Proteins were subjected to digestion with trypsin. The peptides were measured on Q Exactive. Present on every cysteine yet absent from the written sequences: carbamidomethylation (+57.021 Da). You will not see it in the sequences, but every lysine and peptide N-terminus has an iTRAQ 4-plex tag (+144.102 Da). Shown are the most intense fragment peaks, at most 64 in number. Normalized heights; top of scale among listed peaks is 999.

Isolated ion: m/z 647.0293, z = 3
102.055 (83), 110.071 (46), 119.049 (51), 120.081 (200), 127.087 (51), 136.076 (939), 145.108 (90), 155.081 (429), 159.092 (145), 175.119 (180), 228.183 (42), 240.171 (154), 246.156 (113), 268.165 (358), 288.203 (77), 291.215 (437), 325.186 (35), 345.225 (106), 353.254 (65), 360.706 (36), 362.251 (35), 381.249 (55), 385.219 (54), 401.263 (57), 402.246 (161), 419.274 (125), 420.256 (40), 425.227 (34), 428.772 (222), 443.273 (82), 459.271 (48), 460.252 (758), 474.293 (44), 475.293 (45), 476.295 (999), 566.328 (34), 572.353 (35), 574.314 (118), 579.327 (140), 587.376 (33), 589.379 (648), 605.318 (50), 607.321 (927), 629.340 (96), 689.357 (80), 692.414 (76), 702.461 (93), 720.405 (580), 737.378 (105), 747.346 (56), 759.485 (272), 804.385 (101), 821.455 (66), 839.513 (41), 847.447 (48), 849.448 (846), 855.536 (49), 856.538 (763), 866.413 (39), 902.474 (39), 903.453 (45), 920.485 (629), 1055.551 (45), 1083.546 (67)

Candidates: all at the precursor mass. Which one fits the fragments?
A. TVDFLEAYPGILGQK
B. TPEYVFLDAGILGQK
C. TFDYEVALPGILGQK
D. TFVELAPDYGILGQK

Answer: A

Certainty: almost certain, 99%
Interpreted peaks: Imm-E at 102.06; Imm-F at 120.08; internal PG-CO at 127.09; Imm-Y at 136.08; whole tag at 145.11; internal PG at 155.08; b1 at 246.16; internal PGI at 268.17; y1 at 291.22; b2 at 345.23; internal PGIL at 381.25; y2-H2O at 401.26; y2-NH3 at 402.25; y2 at 419.27; y7-NH3^2+ at 420.26; y7^2+ at 428.77; y3-NH3 at 459.27; b3 at 460.25; y3 at 476.30; internal PGILGQ at 566.33; y4-NH3 at 572.35; a4 at 579.33; y4 at 589.38; b4 at 607.32; a5 at 692.41; y5 at 702.46; b5 at 720.41; y6 at 759.49; a6 at 821.46; y7-NH3 at 839.51; b6 at 849.45; y7 at 856.54; b7-H2O at 902.47; b7 at 920.49; a8 at 1055.55; b8 at 1083.55